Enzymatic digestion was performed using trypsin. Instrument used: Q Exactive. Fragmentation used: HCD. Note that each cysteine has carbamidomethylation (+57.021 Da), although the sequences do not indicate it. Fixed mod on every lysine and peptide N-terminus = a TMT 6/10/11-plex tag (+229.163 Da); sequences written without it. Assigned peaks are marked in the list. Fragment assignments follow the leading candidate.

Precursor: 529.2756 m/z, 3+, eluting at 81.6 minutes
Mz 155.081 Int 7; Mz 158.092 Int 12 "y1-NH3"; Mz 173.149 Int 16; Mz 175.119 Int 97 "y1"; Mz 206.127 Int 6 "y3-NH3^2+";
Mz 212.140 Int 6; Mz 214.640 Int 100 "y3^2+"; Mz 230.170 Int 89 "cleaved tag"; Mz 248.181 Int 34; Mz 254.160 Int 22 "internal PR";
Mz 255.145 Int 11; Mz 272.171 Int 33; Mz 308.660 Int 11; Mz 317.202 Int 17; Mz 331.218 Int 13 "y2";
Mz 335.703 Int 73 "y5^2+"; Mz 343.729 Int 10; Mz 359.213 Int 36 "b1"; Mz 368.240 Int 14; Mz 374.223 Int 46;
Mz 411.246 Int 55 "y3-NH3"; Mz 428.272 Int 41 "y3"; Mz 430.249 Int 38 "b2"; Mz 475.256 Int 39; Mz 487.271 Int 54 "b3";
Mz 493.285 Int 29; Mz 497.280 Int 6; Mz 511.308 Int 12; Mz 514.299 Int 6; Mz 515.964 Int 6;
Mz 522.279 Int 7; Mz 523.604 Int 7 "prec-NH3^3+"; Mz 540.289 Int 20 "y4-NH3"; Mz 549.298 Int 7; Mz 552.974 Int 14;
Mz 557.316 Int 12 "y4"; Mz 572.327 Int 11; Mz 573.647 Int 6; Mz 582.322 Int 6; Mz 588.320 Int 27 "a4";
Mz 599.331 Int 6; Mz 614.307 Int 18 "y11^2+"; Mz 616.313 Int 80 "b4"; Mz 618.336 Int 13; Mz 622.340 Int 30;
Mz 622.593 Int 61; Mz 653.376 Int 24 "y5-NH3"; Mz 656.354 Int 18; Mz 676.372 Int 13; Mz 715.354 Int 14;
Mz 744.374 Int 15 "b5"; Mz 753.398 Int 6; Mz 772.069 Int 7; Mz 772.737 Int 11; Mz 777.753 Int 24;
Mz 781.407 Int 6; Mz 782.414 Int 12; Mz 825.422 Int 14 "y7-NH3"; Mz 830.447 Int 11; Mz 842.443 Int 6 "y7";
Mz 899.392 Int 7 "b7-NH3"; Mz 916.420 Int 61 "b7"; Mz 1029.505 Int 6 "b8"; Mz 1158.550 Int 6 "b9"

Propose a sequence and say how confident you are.
- EAGEQGDIEPRR (0.99)

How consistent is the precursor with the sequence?
Taking 529.2759 as the calculated m/z, the error equals -0.6 ppm.

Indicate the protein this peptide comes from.
Ras GTPase-activating protein-binding protein 1 (G3BP1, Q13283), residues 321 to 332.

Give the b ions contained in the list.
b1, b2, b3, b4, b5, b7, b8 and b9.

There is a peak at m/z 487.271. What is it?
The peak at m/z 487.271 is b3: the first 3 residues (EAG), charge 1+.